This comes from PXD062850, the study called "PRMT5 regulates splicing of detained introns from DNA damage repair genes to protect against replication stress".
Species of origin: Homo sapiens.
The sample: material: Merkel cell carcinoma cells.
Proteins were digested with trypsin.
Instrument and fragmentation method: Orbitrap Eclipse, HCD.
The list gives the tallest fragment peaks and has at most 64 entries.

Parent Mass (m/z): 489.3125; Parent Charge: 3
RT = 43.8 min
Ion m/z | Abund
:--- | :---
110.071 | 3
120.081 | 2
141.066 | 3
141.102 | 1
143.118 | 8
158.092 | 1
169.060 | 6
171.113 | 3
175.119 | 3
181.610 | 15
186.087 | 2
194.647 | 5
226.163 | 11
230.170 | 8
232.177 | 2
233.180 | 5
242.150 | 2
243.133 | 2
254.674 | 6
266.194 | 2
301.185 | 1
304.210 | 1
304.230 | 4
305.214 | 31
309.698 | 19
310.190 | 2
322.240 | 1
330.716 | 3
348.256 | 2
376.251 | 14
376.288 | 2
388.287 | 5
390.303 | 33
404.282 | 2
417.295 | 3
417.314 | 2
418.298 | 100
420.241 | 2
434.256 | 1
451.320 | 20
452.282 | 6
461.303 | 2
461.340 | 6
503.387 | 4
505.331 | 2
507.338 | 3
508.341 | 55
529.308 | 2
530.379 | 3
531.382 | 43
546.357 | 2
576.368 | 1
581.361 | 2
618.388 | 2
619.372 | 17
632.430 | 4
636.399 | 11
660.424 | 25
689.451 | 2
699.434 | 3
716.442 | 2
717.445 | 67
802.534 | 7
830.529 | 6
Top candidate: [TMTpro]-LLEGLQGK[TMTpro], 99%
Elemental formula: C54[13C]14H118N12[15N]4O18
Theoretical neutral mass: 1464.9161 Da
Share of listed intensity explained: 76%
Backbone bonds with an ion: 7 of 7
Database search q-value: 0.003
Measured neutral mass: 1464.916 Da
Fragment assignments: y1 (451.320); y1++ (226.163); y2 (508.341); y2++ (254.674); y3 (636.399); b1 (418.298); b2 (531.382); b3 (660.424); b4 (717.445); b5 (830.529); y3-H2O (618.388); y3-NH3 (619.372); y3-NH3++ (310.190); b4-H2O (699.434); a1 (390.303); a2 (503.387); a3 (632.430); a4 (689.451); a5 (802.534); int(GL-CO) (143.118); int(QG-CO) (158.092); int(GL) (171.113); int(QG) (186.087); int(LQ) (242.150); int(LE) (243.133); cleaved tag (305.214)